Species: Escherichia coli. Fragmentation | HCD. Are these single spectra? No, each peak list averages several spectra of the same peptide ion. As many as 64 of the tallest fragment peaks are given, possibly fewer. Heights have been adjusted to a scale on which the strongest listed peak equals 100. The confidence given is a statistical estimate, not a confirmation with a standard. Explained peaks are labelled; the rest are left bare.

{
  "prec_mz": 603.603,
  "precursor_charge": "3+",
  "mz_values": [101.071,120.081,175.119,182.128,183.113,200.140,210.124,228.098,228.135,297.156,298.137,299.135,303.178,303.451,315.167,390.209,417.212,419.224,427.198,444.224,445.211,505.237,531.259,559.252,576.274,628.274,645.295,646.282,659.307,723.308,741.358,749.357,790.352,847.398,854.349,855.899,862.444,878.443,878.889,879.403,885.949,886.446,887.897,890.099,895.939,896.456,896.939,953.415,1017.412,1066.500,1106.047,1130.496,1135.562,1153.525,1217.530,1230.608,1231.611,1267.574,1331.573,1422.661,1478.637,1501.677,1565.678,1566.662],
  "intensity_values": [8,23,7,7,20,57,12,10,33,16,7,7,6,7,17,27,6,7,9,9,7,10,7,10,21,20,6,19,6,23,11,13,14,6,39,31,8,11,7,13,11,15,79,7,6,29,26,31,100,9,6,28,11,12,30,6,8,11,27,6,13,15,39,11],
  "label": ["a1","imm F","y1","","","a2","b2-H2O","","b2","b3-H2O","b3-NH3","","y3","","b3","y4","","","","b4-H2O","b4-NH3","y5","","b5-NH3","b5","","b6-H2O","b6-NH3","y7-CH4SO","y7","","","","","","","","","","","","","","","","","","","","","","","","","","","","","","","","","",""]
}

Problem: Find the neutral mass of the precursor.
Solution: Result 1807.787 Da; calc: (m/z − 1.00728) × 3.

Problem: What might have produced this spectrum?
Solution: QVSFNSIYM(+15.99)M(+15.99)ADSGAR (prob. 99%)

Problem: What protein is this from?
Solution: DNA-directed RNA polymerase subunit beta' (rpoC, P0A8T7), residues 716 to 731.

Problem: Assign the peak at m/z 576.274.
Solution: The ion b5 gives the peak at m/z 576.274; it corresponds to the first 5 residues (QVSFN), charge 1+.